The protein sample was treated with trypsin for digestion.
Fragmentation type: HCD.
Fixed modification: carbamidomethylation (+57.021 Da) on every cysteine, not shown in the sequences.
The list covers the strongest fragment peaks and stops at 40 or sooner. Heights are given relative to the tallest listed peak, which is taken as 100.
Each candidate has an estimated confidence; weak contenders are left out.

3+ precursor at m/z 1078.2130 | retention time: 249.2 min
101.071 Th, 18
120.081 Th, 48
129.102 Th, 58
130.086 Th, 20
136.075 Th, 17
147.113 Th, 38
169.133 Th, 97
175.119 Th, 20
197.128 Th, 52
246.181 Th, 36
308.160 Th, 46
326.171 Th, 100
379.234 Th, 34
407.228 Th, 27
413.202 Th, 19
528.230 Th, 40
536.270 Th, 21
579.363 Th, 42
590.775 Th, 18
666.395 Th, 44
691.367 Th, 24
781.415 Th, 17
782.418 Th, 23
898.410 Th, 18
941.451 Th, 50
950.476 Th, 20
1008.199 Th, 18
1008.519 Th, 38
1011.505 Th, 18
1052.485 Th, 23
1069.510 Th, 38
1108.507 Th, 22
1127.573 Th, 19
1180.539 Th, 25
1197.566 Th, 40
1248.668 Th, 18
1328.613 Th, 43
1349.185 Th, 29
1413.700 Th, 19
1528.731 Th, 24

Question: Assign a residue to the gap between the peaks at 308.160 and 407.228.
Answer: The step is 99.068; valine (V) has residue mass 99.068 and matches it.

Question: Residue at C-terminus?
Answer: Lysine, i.e. K.

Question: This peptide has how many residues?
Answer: 28 residues.

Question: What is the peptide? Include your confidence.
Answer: (-17.03)-QVPVESDLQEIIKEISIMQQCDSPHVVK - 0.99

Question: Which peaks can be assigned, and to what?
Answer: 101.071: Imm-Q | 129.102: y1-H2O | 130.086: y1-NH3 | 147.113: y1 | 169.133: internal-VP-CO | 197.128: internal-VP | 246.181: y2 | 308.160: b3 | 326.171: internal-PVE | 379.234: a4 | 407.228: b4 | 413.202: internal-PVES | 528.230: internal-PVESD | 536.270: b5 | 579.363: y5 | 590.775: y10-NH3^2 | 666.395: y6 | 781.415: y7 | 941.451: y8 | 1052.485: y9-NH3 | 1069.510: y9 | 1108.507: b10 | 1127.573: y19^2 | 1180.539: y10-NH3 | 1197.566: y10 | 1328.613: y11 | 1349.185: y23^2 | 1413.700: y24^2 | 1528.731: y13

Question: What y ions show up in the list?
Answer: y1, y2, y5, y6, y7, y8, y9, y10, y11, y13, y19, y23 and y24.

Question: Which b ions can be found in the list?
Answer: b3, b4, b5 and b10.